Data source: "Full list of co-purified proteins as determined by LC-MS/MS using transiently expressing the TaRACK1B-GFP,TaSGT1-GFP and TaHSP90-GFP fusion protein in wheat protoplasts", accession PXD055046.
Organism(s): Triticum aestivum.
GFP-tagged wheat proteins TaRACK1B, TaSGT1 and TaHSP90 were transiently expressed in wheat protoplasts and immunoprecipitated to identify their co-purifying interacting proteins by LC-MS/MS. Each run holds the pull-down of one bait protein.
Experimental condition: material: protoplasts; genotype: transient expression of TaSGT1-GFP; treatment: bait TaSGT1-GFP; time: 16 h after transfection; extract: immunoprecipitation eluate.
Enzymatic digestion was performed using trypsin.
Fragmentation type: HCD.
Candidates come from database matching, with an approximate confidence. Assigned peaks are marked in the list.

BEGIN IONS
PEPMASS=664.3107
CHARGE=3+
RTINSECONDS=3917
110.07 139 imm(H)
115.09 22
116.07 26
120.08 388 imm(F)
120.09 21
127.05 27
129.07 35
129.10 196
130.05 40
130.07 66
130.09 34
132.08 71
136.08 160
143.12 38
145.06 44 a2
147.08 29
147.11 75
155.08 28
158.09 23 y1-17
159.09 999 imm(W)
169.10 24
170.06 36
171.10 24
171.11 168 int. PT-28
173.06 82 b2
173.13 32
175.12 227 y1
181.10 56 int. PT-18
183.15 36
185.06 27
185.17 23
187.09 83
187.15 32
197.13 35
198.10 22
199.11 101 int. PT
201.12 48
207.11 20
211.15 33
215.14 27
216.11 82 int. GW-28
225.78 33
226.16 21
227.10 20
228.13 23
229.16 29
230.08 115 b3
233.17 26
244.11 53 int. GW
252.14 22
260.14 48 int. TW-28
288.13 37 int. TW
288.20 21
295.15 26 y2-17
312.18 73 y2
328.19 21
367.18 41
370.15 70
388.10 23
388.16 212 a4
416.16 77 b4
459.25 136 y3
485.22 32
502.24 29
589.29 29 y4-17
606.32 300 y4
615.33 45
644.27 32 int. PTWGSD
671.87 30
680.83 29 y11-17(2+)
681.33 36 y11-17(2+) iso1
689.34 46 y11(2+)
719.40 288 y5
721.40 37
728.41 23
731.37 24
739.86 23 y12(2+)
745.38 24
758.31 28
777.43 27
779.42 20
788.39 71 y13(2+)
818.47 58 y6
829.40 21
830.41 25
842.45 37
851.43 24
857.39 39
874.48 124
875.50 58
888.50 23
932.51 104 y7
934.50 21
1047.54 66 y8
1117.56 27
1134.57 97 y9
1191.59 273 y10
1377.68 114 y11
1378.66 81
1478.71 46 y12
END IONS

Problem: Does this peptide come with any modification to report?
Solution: No, nothing to report.

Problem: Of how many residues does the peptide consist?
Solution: 17 residues.

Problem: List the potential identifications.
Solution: DGGWPTWGSDNVIFFHR [0.99]

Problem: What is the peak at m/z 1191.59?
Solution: For m/z 1191.59, the assignment is y10: the last 10 residues (GSDNVIFFHR), charge 1+.

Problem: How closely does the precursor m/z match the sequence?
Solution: The theoretical m/z is 664.3113, which gives an error of -1.0 ppm.

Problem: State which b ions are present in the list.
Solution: b2, b3 and b4.

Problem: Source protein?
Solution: Dipeptidylpeptidase IV N-terminal domain-containing protein (CFC21_055728, A0A9R1KAC4), residues 254 to 270; number of other genes with the same peptide: 6.